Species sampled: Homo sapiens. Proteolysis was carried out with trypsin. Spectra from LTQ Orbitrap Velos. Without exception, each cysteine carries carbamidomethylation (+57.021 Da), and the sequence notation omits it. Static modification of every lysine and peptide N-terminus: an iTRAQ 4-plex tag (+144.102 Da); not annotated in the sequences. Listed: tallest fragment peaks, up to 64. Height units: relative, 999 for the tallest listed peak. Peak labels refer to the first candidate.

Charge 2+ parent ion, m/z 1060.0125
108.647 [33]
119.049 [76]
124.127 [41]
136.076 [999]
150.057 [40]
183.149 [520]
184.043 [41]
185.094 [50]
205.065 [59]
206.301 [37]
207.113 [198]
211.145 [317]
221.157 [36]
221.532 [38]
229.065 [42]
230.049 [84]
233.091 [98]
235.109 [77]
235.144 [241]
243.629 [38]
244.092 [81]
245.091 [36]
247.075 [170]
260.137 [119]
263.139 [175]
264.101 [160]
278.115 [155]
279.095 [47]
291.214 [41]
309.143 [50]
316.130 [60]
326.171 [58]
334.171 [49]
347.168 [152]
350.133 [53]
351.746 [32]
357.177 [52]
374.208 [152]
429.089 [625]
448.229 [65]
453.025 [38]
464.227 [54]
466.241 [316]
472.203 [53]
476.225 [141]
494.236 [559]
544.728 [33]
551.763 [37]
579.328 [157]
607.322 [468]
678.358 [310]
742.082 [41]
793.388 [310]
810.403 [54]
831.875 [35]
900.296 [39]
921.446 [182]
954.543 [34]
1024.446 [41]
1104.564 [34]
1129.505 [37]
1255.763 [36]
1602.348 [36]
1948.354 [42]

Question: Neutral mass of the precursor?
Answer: 2118.010 Da, found by subtracting 1.00728 from the m/z and multiplying the difference by 2.

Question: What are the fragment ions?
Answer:
136.076: immonium Y
150.057: y1
183.149: PI-28 internal
207.113: SF-28 internal
211.145: PI internal
235.109: SF internal
235.144: YV-28 internal
244.092: DQ internal
247.075: y2-17
260.137: b1
263.139: YV internal
264.101: y2
278.115: YN internal
326.171: LDP internal
347.168: b2
357.177: DQL internal
374.208: PIY internal
466.241: a3
472.203: DQLD internal
476.225: b3-18
494.236: b3
579.328: a4
607.322: b4
678.358: b5
793.388: b6
921.446: b7

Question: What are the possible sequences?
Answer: DSFLADQLDPIYVAYNM (99%)